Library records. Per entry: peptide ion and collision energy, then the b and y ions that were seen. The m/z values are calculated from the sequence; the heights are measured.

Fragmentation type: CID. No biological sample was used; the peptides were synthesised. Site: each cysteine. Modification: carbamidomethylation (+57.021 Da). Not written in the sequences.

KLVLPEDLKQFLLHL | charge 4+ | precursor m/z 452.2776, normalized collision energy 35
```
132.10 = 1 y1
171.13 = 1 b3 2+
191.63 = 1 y3 2+
242.19 = 3 b2
248.17 = 1 y4 2+
269.16 = 3 y2
276.20 = 9 b5 2+
300.19 = 1 y7 3+
321.70 = 3 y5 2+
337.88 = 1 y8 3+
340.72 = 36 b6 2+
341.25 = 36 b3
346.22 = 1 b9 3+
376.23 = 7 y9 3+
382.24 = 27 y3
385.73 = 2 y6 2+
388.90 = 2 b10 3+
398.23 = 2 b7 2+
419.24 = 1 y10 3+
454.34 = 2 b4
475.62 = 6 b12 3+
489.29 = 6 y12 3+
495.33 = 8 y4
506.32 = 16 y8 2+
513.32 = 1 b13 3+
518.82 = 1 b9 2+
522.31 = 1 y13 3+
551.39 = 4 b5
559.00 = 2 b14 3+
560.00 = 3 y14 3+
563.83 = 100 y9 2+
582.85 = 14 b10 2+
628.36 = 17 y10 2+
642.40 = 6 y5
656.39 = 45 b11 2+
676.88 = 29 y11 2+
680.43 = 2 b6
712.93 = 1 b12 2+
733.42 = 1 y12 2+
769.47 = 1 b13 2+
770.46 = 2 y6
782.96 = 1 y13 2+
795.46 = 1 b7
898.55 = 1 y7
908.55 = 1 b8
1011.63 = 1 y8
1036.64 = 1 b9
```

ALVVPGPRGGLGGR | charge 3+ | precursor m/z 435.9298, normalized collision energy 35
```
145.08 = 1 y3 2+
175.12 = 1 y1
185.13 = 9 b2
230.14 = 1 y5 2+
232.14 = 1 y2
284.20 = 7 b3
289.16 = 1 y3
336.70 = 1 y7 2+
383.27 = 10 b4
385.23 = 1 y8 2+
395.75 = 1 b8 2+
402.25 = 1 y4
413.74 = 2 y9 2+
424.26 = 3 b9 2+
459.27 = 1 y5
462.26 = 48 y10 2+
480.32 = 1 b5
511.80 = 25 y11 2+
516.29 = 1 y6
537.34 = 1 b6
537.82 = 1 b12 2+
561.33 = 100 y12 2+
566.34 = 4 b13 2+
634.39 = 1 b7
672.39 = 1 y7
769.44 = 1 y8
790.49 = 1 b8
826.46 = 1 y9
847.51 = 1 b9
1074.64 = 1 b12
```

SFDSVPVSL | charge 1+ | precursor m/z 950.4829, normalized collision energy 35
```
318.20 = 1 y3
350.13 = 1 b3
415.26 = 100 y4
437.17 = 1 b4
514.32 = 1 y5
536.24 = 10 b5
601.36 = 1 y6
633.29 = 3 b6
716.38 = 1 y7
732.36 = 8 b7
819.39 = 9 b8
863.45 = 1 y8
```

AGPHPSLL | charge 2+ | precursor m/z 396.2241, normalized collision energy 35
```
129.07 = 2 b2
132.10 = 29 y1
182.09 = 1 b4 2+
226.12 = 1 b3
245.19 = 5 y2
274.13 = 1 b6 2+
283.67 = 1 y5 2+
330.68 = 22 b7 2+
332.19 = 15 y6 2+
332.22 = 15 y3
360.71 = 2 y7 2+
363.18 = 35 b4
429.27 = 40 y4
460.23 = 1 b5
547.26 = 7 b6
566.33 = 1 y5
660.35 = 100 b7
663.38 = 7 y6
720.40 = 1 y7
```